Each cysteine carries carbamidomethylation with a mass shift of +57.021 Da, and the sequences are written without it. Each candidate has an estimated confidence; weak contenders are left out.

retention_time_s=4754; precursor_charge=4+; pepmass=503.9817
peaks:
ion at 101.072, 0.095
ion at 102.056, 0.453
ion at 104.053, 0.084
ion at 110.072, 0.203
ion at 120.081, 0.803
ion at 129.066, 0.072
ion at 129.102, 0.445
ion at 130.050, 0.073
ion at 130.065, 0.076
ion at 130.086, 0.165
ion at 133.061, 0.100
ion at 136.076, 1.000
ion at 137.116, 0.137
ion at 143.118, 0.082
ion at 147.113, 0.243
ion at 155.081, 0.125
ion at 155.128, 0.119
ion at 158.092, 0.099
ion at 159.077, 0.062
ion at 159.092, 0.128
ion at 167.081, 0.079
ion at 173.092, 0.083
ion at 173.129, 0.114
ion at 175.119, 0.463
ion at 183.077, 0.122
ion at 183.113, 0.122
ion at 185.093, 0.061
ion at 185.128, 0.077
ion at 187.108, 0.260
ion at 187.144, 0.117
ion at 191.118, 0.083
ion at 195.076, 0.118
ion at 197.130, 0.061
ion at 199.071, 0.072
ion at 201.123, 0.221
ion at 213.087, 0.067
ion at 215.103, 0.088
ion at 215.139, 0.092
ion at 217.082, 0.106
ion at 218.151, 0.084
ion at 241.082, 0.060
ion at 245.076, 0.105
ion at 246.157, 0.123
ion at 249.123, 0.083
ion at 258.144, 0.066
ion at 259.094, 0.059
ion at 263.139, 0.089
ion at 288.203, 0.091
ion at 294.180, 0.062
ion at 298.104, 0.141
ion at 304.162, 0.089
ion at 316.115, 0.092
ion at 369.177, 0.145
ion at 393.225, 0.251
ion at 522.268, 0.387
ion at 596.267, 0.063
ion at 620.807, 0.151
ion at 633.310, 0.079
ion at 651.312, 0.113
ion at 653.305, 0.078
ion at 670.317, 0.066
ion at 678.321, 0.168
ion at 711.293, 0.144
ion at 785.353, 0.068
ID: EADVDQDGRVNYEEFAR - 99%
Modifications: none
Monoisotopic mass: 2011.8872 Da
Mass error: +5.2 ppm
Share of listed intensity explained: 51%
Protein: Calmodulin-like protein 5 (CALML5, Q9NZT1)
Location: 125-141
Taxon: Homo sapiens
Neutral mass: 2011.898 Da
Residues whose order the peaks leave open: E1-D3, V4-Q6, G8-Y12
Peak assignments: imm Q 101.07; a1 102.06; imm F 120.08; imm Y 136.08; y1-NH3 158.09; a2 173.09; y1 175.12; b2-H2O 183.08; int(DV-CO) 187.11; int(DV) 215.10; int(EE-H2O) 241.08; y2 246.16; int(EE) 259.09; b3-H2O 298.10; b3 316.12; y3 393.23; y4 522.27; y10(2+) 620.81; y5 651.31; y11(2+) 678.32

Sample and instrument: The biological material was derived from Homo sapiens. Conditions of this sample: material: breast tumour tissue (FFPE) spiked with super-SILAC mix. Enzyme: trypsin. Method used for fragmentation: HCD.